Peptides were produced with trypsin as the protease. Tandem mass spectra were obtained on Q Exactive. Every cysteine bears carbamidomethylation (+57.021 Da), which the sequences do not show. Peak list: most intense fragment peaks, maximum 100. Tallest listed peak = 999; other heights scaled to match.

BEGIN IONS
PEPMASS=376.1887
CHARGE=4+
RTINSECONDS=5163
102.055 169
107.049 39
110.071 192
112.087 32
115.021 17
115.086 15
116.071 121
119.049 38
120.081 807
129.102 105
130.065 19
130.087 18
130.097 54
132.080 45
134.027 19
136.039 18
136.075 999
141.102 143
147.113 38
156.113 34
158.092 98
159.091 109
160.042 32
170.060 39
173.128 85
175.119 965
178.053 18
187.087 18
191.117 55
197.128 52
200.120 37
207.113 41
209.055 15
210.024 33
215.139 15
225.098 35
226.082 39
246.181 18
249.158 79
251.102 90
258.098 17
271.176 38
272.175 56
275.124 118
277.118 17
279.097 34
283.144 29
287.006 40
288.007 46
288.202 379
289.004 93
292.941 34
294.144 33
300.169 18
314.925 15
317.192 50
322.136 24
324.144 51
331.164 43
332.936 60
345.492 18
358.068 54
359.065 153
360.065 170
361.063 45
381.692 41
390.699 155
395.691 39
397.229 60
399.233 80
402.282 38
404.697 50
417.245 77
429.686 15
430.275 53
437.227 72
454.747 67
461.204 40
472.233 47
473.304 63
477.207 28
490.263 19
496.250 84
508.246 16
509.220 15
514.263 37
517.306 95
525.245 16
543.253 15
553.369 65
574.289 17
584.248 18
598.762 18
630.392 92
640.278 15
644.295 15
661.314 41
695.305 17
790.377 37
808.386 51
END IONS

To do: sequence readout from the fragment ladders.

The precursor, m/z 376.1887 with charge state 4+, has neutral mass 1500.726 Da.

We read the y series from the C-terminus, starting from water plus a proton (19.018):
y1 175.119: +156.101 = R
y2 288.202: +113.083 = L/I
y3 417.245: +129.043 = E
From the end of the y ladder to the whole peptide (MH+): 1084.49 = an open gap

Here is the b series, read from the N-terminus and starting from a proton (1.007):
b2 300.169: +299.162 = a gap, perhaps L/I + W
b3 437.227: +137.058 = H
b4 574.289: +137.062 = H
b5 661.314: +87.025 = S
b6 808.386: +147.072 = F

The complement of y 417.245 lies 277.11 from b 808.386: a gap, perhaps N + Y

From these steps alone: <gap 299.162>HHSF<gap 277.11>ELR. Mass does not tell L from I, so L stands for either.

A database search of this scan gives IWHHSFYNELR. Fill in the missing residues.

Gap 299.162 -> IW (299.163)
Gap 277.11 -> YN (277.106)
Whole peptide: calculated 1500.726 Da, measured 1500.726.

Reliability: almost certain, 99%
Annotated peaks: 175.12 -> y1; 288.20 -> y2; 417.25 -> y3; 300.17 -> b2; 437.23 -> b3; 574.29 -> b4; 661.31 -> b5; 331.16 -> b5(2+); 808.39 -> b6; 404.70 -> b6(2+); 543.25 -> b8(2+); 158.09 -> y1-NH3; 271.18 -> y2-NH3; 399.23 -> y3-H2O; 200.12 -> y3-H2O(2+); 514.26 -> y4-NH3; 790.38 -> b6-H2O; 395.69 -> b6-H2O(2+); 598.76 -> b9-H2O(2+); 272.18 -> a2; 225.10 -> internal HS; 275.12 -> internal HH; 324.14 -> internal WH; 461.20 -> internal WHH; 102.06 -> imm. E; 110.07 -> imm. H; 112.09 -> imm. R-NH3; 120.08 -> imm. F; 136.08 -> imm. Y; 159.09 -> imm. W